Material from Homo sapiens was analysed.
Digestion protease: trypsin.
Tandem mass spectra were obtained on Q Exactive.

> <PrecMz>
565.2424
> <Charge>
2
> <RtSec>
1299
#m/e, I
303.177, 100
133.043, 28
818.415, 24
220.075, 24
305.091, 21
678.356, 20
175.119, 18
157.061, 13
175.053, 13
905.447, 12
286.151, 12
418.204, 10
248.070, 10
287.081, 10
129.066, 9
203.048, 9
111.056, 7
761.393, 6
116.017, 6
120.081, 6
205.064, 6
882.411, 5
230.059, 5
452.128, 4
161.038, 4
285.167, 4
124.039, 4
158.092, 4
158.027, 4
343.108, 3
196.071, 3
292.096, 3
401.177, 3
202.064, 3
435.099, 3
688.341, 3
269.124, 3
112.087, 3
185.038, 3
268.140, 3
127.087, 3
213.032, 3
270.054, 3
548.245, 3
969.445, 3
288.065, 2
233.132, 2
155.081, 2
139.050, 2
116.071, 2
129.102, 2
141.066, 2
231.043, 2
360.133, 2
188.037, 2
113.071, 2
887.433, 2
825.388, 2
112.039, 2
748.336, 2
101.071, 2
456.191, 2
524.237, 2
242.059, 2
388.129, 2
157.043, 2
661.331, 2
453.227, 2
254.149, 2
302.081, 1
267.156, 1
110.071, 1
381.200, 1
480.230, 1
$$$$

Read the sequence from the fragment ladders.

Neutral mass 1128.470 Da (precursor m/z 565.2424, 2+).

y ladder as read from the C-terminus, with water plus a proton (19.018) as the base:
y1 175.119: +156.101 = R
y2 303.177: +128.058 = Q
y3 418.204: +115.027 = D
y5 678.356: +260.152 = a gap that could be F + L/I
y6 825.388: +147.032 = M(+15.99)
y7 882.411: +57.023 = G
y8 969.445: +87.034 = S
MH+ - last y ion: 160.03 = C(+57.02)

The b-ion series, read from the N-terminus, with a start of 1.007 (one proton):
b2 248.070: +247.063 = a gap that could be C(+57.02) + S
b3 305.091: +57.021 = G
b4 452.128: +147.037 = M(+15.99)

Putting the steps together: C(cam)SGM(ox)[gap 260.152]DQR. This is not a full sequence.

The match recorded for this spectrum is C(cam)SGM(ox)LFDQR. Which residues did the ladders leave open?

260.152 Da is LF, whose residues add up to 260.152.
The whole peptide comes to 1128.469 Da, against 1128.470 measured.

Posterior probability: 0.99
Fragment assignments: immonium Q 101.071, immonium R-NH3 112.087, immonium F 120.081, a1 133.043, y1-NH3 158.092, y1 175.119, int(GM(ox)) 205.064, a2 220.075, b2-H2O 230.059, b2 248.070, y2-H2O 285.167, y2-NH3 286.151, b3-H2O 287.081, int(SGM(ox)) 292.096, y2 303.177, b3 305.091, b4-CH4SO 388.129, y3-NH3 401.177, y3 418.204, b4 452.128, y4-NH3 548.245, y5-NH3 661.331, y5 678.356, y6-CH4SO 761.393, y7-CH4SO 818.415, y6 825.388, y7 882.411, y8-CH4SO 905.447, y8 969.445